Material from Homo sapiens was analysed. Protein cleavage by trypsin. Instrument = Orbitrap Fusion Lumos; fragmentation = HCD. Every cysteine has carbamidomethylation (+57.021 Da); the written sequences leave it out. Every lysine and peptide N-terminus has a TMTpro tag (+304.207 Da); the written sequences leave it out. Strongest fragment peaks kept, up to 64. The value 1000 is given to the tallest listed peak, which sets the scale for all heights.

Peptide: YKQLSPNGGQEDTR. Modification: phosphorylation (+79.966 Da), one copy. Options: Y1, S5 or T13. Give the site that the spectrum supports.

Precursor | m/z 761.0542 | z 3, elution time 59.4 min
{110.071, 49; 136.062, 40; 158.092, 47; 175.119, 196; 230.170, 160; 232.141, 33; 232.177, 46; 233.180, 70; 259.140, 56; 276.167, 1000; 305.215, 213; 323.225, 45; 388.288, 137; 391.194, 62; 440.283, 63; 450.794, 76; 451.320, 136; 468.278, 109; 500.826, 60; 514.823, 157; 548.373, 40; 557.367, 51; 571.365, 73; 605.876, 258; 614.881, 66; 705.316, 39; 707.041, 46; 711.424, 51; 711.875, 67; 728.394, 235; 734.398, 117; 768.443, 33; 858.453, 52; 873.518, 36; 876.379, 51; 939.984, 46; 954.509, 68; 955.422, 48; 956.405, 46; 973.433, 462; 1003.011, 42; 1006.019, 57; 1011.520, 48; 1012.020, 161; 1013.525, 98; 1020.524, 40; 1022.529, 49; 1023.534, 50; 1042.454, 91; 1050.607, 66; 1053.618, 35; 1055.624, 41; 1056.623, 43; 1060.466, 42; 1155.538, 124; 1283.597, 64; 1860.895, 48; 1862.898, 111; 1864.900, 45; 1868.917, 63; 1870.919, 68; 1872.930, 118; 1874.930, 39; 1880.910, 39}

YKQLS[+79.9663]PNGGQEDTR, modified at S5. ion(s): b2 2+ at 450.794, b1 at 468.278 and b3 2+ at 514.823 | fits: S5 | does not fit: Y1. Ion evidence (y2 at 276.167, y3 at 391.194 and y9 at 973.433) fits S5, not T13.

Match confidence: secure, 99%
Labelled peaks: y1-NH3 (158.092), y1 (175.119), y2-NH3 (259.140), y2 (276.167), tag ion (305.215), y3 (391.194), a1 (440.283), b2 2+ (450.794), b1 (468.278), b3 2+ (514.823), b4 2+ (571.365), b5-H3PO4 2+ (605.876), y6 (705.316), b7-H3PO4 2+ (711.424), precursor-H3PO4 3+ (728.394), b9-H3PO4 2+ (768.443), y13-H3PO4 2+ (858.453), y8 (876.379), b12-H3PO4 2+ (954.509), y9-H2O (955.422), y9-NH3 (956.405), y9 (973.433), y10-H3PO4 (1042.454), y11-H3PO4 (1155.538), y12-H3PO4 (1283.597)